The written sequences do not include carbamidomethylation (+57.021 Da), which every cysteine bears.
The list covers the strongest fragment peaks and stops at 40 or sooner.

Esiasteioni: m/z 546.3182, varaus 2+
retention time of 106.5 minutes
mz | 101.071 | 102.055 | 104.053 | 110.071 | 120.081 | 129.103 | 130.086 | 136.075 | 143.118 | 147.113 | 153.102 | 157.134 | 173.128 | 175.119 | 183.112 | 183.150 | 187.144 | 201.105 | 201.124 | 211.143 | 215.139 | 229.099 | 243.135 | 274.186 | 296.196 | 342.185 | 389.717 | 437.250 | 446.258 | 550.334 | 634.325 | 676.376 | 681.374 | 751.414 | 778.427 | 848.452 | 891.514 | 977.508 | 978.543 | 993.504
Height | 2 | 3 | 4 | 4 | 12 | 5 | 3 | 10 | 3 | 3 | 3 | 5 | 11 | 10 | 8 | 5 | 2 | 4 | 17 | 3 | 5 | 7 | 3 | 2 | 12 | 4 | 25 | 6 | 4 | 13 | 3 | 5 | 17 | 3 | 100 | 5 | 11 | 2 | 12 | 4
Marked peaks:
175.119 → y1 +R
274.186 → y2 +V
437.250 → y3 +Y
550.334 → y4 +I
681.374 → y5 +M
778.427 → y6 +P
389.717 → y6(2+)
891.514 → y7 +L
446.258 → y7(2+)
978.543 → y8 +S
201.124 → b2 +LS
183.112 → b2-H2O
296.196 → b3-H2O
173.128 → a2
183.150 → internal-LP-CO
201.105 → internal-PM-CO
211.143 → internal-LP
229.099 → internal-PM
342.185 → internal-LPM
104.053 → imm. M
136.075 → imm. Y
Rank 1: LSLPMIYVR (0.99)
Matched intensity: 79%
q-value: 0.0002
From protein: Orotate phosphoribosyltransferase (pyrE, Q1MM09)
Position in protein: 99-107
Species: Rhizobium johnstonii
Measured neutral mass: 1090.622 Da
Order taken from the database: none

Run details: Enzymatic digestion was performed using trypsin. Data were collected with HCD fragmentation on Orbitrap Exploris 480.